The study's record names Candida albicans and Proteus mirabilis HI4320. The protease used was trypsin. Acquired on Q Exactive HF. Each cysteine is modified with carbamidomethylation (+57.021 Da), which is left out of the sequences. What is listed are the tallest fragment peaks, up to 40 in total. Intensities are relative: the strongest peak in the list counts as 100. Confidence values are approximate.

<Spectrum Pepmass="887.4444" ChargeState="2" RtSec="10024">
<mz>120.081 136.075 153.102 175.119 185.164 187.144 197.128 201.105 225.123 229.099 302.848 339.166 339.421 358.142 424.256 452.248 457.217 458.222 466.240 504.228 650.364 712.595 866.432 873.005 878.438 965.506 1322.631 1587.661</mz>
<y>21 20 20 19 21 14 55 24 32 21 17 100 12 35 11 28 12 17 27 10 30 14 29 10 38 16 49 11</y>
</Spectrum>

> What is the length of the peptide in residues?
Residue count: 15.

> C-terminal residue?
Arginine [R].

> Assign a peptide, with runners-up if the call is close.
(pyro)-QINLPMEVSEAIYQR (confidence 0.99)

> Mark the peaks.
ion	m/z
b3	339.166
a2	197.128
y11	1322.631
prec-H2O++	878.438
internal PME	358.142
b2	225.123
y5	650.364
y7	866.432
b4	452.248
y3	466.240
internal PM-CO	201.105
internal PM	229.099
immonium Y	136.075
y1	175.119
y8	965.506
a4	424.256